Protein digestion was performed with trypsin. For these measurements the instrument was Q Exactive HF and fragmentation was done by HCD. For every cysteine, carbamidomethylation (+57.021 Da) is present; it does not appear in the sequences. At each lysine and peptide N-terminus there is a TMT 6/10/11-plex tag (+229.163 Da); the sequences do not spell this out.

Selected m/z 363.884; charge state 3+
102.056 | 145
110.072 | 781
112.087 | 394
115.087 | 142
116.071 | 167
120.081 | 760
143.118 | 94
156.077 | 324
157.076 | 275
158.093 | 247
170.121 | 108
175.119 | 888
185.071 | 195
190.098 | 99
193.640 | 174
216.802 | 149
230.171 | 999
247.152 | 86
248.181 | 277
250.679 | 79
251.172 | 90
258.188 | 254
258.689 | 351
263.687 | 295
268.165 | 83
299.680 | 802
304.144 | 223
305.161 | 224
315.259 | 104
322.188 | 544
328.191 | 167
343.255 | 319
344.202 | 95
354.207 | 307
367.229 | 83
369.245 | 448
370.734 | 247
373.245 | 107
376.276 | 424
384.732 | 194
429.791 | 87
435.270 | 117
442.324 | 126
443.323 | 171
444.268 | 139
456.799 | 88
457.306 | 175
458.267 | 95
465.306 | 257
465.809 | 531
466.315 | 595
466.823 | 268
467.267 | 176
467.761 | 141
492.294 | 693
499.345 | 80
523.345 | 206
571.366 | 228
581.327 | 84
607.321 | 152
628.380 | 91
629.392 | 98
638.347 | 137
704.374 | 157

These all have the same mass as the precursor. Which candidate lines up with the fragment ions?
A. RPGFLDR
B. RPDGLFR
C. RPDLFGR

B fits best. Totals of matched b and y ions: 5 for A, 11 for B and 7 for C.

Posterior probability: 0.99
Labelled peaks:
230.171	tag ion
175.119	y1
299.680	b3++
120.081	F immonium
492.294	y4
322.188	y2
112.087	R-NH3 immonium
158.093	y1-NH3
305.161	y2-NH3
384.732	b5++
193.640	b1++
328.191	b4++
704.374	y6
607.321	y5
638.347	b4-NH3
435.270	y3
458.267	b6++
581.327	b3-NH3